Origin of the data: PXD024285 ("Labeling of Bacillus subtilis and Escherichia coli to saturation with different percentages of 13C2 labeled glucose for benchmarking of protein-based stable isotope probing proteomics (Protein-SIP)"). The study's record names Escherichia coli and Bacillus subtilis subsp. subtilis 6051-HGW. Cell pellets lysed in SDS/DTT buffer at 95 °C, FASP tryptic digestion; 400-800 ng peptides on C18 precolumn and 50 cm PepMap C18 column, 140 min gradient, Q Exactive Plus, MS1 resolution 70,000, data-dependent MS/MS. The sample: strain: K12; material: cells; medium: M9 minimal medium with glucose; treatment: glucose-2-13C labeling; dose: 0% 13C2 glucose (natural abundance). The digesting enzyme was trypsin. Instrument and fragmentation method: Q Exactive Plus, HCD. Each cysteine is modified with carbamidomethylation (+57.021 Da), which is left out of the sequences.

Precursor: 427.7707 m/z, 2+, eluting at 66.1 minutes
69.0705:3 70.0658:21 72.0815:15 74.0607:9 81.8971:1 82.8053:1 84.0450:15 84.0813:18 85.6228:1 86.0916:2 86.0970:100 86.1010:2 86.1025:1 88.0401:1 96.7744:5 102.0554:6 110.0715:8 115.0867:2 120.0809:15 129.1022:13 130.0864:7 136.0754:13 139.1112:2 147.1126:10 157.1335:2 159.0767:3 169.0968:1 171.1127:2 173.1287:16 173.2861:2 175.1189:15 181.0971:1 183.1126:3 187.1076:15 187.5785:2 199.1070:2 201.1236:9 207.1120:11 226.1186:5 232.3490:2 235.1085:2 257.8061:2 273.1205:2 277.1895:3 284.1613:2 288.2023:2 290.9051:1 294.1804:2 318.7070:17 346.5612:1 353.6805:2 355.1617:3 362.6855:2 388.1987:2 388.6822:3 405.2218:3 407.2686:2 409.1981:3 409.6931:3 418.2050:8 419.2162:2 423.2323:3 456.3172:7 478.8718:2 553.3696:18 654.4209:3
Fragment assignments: {"y1 +K": 147.1126, "y4 +PVL": 456.3172, "y5 +P": 553.3696, "y5^2": 277.1895, "y6 +T": 654.4209, "b2 +IS": 201.1236, "y1-H2O": 129.1022, "y1-NH3": 130.0864, "y6-H2O^2": 318.7070, "b2-H2O": 183.1126, "b3-H2O": 284.1613, "a2": 173.1287, "int TP-CO": 171.1127, "int TP-H2O": 181.0971, "int TP": 199.1070, "int PPV": 294.1804, "int PPVL": 407.2686, "Imm-P": 70.0658, "Imm-V": 72.0815, "Imm-T": 74.0607, "Imm-K-NH3": 84.0813, "Imm-L/I": 86.0970}
Putative peptide: ISTPPVLK [95%]
PTMs: none
Bonds covered: 4 of 7
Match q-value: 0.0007
From protein: Chemotaxis protein CheA (cheA, P07363)
Protein positions: 232-239
Protein's organism: Escherichia coli